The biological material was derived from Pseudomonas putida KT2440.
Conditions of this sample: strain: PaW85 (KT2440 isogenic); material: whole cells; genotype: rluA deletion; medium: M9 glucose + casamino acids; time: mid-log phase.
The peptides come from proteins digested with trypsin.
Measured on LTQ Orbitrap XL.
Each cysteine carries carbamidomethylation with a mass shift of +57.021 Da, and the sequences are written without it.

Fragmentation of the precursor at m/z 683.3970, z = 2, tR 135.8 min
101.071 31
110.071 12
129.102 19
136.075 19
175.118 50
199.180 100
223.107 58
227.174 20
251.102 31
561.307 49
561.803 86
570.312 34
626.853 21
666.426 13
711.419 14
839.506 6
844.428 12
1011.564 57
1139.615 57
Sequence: LIQGDKYIFIR
Confidence in the match: secure, 99%
Formula: C65H104N16O16 | Precursor error: -1.6 ppm | Species: Pseudomonas putida | Observed mass: 1364.779 Da | Order taken from the database: G4-D5, Y7-I10
Marked peaks: 101.071 imm Q; 136.075 imm Y; 175.118 y_1; 199.180 a_2; 227.174 b_2; 561.307 y_9-18^2+; 561.803 y_9-17^2+; 570.312 y_9^2+; 626.853 y_10^2+; 711.419 y_5; 839.506 y_6; 1011.564 y_8; 1139.615 y_9